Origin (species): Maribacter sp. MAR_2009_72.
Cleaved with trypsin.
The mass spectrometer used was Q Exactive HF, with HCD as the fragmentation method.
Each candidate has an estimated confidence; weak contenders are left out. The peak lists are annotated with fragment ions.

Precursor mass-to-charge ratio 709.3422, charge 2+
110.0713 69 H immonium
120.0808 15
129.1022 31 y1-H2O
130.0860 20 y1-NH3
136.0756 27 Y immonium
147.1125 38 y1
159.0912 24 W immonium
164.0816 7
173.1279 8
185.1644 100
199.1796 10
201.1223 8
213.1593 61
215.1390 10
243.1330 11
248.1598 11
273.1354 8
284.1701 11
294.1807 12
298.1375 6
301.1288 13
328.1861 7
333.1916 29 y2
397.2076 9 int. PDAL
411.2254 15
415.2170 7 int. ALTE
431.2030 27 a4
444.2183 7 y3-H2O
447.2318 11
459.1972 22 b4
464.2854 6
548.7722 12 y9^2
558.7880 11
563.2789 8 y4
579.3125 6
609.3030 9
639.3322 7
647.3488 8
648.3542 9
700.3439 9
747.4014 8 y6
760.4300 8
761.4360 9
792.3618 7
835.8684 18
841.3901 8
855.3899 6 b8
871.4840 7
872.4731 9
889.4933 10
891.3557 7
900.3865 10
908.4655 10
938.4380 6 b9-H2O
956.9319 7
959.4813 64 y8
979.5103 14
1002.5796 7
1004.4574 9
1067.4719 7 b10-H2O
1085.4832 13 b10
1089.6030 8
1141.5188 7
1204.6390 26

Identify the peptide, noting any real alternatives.
ASYHPDALTEWK - very high, 99%